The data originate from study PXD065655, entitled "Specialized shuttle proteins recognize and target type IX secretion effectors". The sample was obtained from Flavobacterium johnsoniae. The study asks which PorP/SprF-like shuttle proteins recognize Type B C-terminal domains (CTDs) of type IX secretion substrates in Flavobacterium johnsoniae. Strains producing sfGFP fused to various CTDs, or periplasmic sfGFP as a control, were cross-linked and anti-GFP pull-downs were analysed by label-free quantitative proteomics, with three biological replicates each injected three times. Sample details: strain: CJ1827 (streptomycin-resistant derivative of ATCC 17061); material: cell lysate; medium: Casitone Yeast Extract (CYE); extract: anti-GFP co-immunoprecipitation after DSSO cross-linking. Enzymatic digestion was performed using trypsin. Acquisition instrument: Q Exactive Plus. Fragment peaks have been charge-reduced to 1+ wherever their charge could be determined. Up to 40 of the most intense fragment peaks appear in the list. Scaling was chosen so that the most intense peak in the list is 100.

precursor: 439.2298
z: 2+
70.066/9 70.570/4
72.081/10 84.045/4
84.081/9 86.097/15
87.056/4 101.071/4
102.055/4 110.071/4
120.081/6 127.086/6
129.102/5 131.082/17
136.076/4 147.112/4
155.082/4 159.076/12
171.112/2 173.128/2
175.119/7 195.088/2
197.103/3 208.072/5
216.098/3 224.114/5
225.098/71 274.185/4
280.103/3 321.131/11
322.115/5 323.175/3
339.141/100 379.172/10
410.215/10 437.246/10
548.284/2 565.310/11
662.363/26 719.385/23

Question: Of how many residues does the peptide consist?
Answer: Number of residues: 8.

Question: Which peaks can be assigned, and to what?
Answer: y1 175.12, y2 274.19, y3 437.25, y4 565.31, y5 662.36, y6 719.39, b2 159.08, b3 216.10, y4-NH3 548.28, y5-NH3 2+ 323.18, a2 131.08, immonium P 70.07, immonium V 72.08, immonium Q-NH3 84.05, immonium Q 101.07, immonium Y 136.08

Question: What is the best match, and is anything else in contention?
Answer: SAGPQYVR
Certainty: high
Other contenders: nothing close

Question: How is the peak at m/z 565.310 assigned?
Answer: m/z 565.310 is y4: the last 4 residues (QYVR), charge 1+.

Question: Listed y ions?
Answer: y1, y2, y3, y4, y5 and y6.

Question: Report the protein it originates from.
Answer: Six-hairpin glycosidase (BKM63_19760, A0A1J7CKM2), residues 368 to 375.

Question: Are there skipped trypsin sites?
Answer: There are none.